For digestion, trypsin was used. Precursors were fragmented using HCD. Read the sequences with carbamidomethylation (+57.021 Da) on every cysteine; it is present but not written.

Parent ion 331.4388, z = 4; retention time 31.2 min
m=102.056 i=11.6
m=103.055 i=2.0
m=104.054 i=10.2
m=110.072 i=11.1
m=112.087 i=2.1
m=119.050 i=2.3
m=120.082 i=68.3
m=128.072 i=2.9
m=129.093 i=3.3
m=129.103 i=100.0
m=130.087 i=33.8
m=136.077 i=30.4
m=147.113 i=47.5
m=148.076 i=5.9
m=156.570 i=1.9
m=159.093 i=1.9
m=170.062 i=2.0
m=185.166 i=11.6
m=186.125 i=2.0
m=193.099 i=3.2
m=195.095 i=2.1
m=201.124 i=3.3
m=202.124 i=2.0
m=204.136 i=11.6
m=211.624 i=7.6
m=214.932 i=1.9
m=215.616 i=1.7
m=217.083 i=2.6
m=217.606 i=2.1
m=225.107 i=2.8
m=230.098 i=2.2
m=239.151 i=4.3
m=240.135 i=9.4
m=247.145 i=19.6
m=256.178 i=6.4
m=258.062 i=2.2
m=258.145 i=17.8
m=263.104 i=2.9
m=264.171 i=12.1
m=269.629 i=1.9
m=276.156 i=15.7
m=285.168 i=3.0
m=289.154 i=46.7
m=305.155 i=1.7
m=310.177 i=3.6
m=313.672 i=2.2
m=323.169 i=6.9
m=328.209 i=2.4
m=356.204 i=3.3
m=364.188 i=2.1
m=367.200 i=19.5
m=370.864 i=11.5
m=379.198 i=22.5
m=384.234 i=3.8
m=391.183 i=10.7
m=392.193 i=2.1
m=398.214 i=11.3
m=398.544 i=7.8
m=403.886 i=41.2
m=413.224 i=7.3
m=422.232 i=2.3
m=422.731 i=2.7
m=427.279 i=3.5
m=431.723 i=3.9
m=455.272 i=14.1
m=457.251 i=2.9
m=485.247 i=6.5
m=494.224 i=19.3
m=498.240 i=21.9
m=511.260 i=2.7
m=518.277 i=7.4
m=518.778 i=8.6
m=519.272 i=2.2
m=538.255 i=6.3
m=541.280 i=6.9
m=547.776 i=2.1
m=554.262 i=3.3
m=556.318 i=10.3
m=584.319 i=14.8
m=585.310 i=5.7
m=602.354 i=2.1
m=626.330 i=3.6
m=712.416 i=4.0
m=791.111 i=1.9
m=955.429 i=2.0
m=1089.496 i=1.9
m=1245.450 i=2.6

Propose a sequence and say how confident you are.
LVRQAEKMGYK (very high)

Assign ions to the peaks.
129.10  y1-H2O
147.11  y1
403.89  y10+++
130.09  y1-NH3
136.08  imm Y
498.24  y4
367.20  y3
455.27  VRQA internal
102.06  imm E
185.17  a2
370.86  y9+++
104.05  imm M
485.25  RQAE internal
384.23  VRQ internal
310.18  y2
626.33  y5
356.20  RQA internal
313.67  y5++
112.09  imm R-NH3
305.16  y5-NH3++

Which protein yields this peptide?
2-Hydroxyacid oxidase 1 (HAO1, Q9UJM8), residues 143 to 153.

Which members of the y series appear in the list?
y1, y2, y3, y4, y5, y9 and y10.